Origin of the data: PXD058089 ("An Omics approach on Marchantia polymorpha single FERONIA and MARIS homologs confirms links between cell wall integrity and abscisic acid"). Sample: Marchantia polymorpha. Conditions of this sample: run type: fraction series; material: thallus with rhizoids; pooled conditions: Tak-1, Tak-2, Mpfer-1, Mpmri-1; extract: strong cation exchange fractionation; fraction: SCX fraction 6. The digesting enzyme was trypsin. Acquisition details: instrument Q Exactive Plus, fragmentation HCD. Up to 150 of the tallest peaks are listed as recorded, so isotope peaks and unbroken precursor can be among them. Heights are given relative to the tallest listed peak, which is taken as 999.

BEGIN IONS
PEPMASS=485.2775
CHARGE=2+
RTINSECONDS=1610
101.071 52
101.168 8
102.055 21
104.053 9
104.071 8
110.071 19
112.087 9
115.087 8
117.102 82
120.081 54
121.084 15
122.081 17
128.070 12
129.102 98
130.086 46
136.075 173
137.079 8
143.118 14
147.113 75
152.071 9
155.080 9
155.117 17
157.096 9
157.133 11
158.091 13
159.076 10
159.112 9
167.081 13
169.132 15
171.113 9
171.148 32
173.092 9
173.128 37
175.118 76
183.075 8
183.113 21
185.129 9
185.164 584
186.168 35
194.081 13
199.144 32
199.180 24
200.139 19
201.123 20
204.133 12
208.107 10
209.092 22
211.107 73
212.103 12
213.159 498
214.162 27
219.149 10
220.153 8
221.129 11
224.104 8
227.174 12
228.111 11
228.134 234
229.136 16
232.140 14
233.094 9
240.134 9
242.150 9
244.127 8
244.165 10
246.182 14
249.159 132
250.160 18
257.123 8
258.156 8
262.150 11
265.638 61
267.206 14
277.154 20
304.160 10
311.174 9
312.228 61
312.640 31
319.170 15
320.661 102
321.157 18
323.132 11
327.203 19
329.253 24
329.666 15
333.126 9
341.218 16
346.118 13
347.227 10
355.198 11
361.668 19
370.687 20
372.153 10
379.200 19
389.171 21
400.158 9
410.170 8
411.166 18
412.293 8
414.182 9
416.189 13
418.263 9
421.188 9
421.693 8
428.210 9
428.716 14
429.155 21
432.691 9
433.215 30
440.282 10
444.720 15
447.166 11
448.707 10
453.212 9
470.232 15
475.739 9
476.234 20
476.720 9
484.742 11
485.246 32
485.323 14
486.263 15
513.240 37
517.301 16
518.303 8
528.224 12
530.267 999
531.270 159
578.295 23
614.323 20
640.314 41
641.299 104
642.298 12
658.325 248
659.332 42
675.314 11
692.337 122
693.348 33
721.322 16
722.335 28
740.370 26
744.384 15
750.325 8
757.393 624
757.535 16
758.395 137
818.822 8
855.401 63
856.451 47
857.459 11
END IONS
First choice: LVVQPNSGR, 99%
Modified residues: none
Elemental formula: C41H72N14O13
Precursor error: +0.1 ppm
Share of listed intensity explained: 66%
Backbone bonds with an ion: 7 of 8
Stretches of unproven order: L1-V2
Annotation: 175.12 y1 | 232.14 y2 | 319.17 y3 | 433.22 y4 | 530.27 y5 | 265.64 y5 2+ | 658.33 y6 | 329.67 y6 2+ | 757.39 y7 | 379.20 y7 2+ | 213.16 b2 | 312.23 b3 | 440.28 b4 | 158.09 y1-NH3 | 416.19 y4-NH3 | 208.11 y4-H2O 2+ | 513.24 y5-NH3 | 257.12 y5-NH3 2+ | 640.31 y6-H2O | 641.30 y6-NH3 | 320.66 y6-H2O 2+ | 321.16 y6-NH3 2+ | 740.37 y7-NH3 | 370.69 y7-NH3 2+ | 185.16 a2 | 412.29 a4 | 171.15 int VV-CO | 199.14 int VV | 200.14 int VQ-CO | 212.10 int PN | 228.13 int VQ | 327.20 int VVQ | 101.07 immonium Q | 112.09 immonium R-NH3 | 186.17 a2 13C | 214.16 b2 13C | 229.14 int VQ 13C | 531.27 y5 13C | 642.30 y6-NH3 13C | 659.33 y6 13C | 758.40 y7 13C